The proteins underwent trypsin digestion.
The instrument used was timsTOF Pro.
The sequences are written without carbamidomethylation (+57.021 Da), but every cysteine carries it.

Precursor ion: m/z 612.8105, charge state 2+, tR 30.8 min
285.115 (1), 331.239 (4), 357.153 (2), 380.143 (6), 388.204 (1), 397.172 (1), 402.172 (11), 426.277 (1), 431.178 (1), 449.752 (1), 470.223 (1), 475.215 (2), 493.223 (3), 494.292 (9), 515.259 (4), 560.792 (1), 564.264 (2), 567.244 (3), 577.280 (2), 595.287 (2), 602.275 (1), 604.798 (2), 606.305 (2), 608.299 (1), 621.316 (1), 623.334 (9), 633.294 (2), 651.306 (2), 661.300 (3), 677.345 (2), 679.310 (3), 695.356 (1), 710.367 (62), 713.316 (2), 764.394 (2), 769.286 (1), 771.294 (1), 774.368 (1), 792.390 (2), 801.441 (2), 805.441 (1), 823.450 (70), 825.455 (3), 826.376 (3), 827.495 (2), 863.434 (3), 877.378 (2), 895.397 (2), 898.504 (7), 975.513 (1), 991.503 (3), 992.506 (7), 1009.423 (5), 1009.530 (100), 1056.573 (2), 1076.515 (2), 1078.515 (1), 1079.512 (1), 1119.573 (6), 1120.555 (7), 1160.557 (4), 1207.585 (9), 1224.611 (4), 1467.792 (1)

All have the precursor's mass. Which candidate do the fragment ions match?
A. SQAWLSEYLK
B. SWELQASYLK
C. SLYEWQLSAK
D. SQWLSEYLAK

D (SQWLSEYLAK). Matching the b and y ions to the spectrum gives 2 for A, 1 for B, 3 for C and 8 for D.

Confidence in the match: 99%
Assignments:
  380.143 internal SEY
  402.172 b3
  493.223 internal LSEY
  494.292 y4
  515.259 b4
  560.792 y9-NH3^2
  606.305 y5-NH3
  623.334 y5
  710.367 y6
  713.316 b6-H2O
  805.441 y7-H2O
  823.450 y7
  877.378 b7-NH3
  991.503 y8-H2O
  992.506 y8-NH3
  1009.530 y8
  1078.515 b9
  1079.512 b9 13C
  1119.573 y9-H2O
  1120.555 y9-NH3
  1224.611 precursor